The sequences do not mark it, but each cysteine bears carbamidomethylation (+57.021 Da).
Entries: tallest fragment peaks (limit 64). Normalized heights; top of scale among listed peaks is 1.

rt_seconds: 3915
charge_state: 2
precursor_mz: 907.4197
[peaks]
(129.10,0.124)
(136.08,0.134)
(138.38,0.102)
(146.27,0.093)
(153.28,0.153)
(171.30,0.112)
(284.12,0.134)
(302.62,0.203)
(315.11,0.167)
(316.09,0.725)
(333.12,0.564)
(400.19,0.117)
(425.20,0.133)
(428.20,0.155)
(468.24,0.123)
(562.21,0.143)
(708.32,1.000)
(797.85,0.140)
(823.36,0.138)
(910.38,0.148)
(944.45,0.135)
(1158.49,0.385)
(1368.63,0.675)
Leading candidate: QGM(ox)LPLTFSDPADYDK
P(correct): 90%
Close rivals: -
Mods: oxidation on M3 | Chemical formula: C80H120N18O28S | Intensity explained: 77% | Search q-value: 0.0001 | Organism: Aspergillus brasiliensis | Observed mass: 1812.825 Da | Residues whose order the peaks leave open: Q1-M3, P5-L6, T7-F8, P11-D13, Y14-K16
Peaks accounted for:
129.10  y(1)-H2O
136.08  Y immonium
284.12  DPA internal
315.11  b(3)-H2O
316.09  b(3)-NH3
333.12  b(3)
425.20  y(3)
428.20  b(4)-H2O
708.32  y(6)
823.36  y(7)
910.38  y(8)
1158.49  y(10)
1368.63  y(12)

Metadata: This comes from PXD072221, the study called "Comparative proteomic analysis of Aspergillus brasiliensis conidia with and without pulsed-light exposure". Organism: Aspergillus brasiliensis CBS 101740. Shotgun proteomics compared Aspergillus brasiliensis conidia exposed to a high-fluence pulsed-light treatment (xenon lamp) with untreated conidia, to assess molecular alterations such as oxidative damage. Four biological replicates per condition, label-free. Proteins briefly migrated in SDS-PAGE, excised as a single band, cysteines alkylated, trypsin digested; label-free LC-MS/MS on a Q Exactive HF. Peptides were produced with trypsin as the protease. The peptides were measured on Q Exactive HF.